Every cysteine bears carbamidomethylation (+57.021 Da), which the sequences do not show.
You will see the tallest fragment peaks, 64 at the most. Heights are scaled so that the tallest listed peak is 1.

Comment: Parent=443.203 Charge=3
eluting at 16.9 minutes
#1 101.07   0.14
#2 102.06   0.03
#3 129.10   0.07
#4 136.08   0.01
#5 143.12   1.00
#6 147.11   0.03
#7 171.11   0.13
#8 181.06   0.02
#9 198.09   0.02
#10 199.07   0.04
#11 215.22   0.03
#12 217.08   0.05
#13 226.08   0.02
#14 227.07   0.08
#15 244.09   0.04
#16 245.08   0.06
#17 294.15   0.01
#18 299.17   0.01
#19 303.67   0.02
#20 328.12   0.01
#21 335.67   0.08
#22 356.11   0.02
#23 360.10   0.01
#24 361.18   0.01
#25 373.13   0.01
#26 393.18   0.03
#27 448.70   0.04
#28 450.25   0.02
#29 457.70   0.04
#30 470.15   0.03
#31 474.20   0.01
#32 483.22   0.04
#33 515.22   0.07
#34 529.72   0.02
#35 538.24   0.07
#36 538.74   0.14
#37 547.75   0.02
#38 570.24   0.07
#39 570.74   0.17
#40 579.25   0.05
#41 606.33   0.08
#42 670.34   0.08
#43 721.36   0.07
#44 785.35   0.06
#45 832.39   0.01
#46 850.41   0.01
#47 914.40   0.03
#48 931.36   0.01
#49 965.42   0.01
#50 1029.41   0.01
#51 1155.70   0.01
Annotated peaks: immonium Q = 101.07; immonium E = 102.06; y1-H2O = 129.10; immonium Y = 136.08; a2 = 143.12; y1 = 147.11; b2 = 171.11; internal-DE-CO = 217.08; internal-DE-H2O = 227.07; internal-QD = 244.09; internal-DE = 245.08; y2 = 294.15; b3 = 299.17; y5-CH4SO²⁺ = 303.67; y5²⁺ = 335.67; internal-DED = 360.10; y6-CH4SO²⁺ = 361.18; internal-QDE = 373.13; y6²⁺ = 393.18; y7-H2O²⁺ = 448.70; y3 = 450.25; y7²⁺ = 457.70; y8-CH4SO²⁺ = 483.22; y8²⁺ = 515.22; y9-H2O²⁺ = 570.24; y9-NH3²⁺ = 570.74; y9²⁺ = 579.25; y5-CH4SO = 606.33; y5 = 670.34; y6-CH4SO = 721.36; y6 = 785.35; y7-CH4SO = 850.41; y7 = 914.40
Proposed sequence: GLQDEDGYRM(ox)K
Confidence: confident, 99%
Not ruled out: none found
PTMs: oxidation on M10
Elemental formula: C54H86N16O21S
Calculated monoisotopic mass: 1326.5874 Da
Intensity explained: 84%
Bond coverage: 8 of 10
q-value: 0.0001

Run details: Sample source (organism): Homo sapiens. Sample details: material: depleted plasma; treatment: adalimumab; clinical group: axial spondyloarthritis, responder. Proteins were proteolysed with trypsin. Acquisition was done on Q Exactive HF.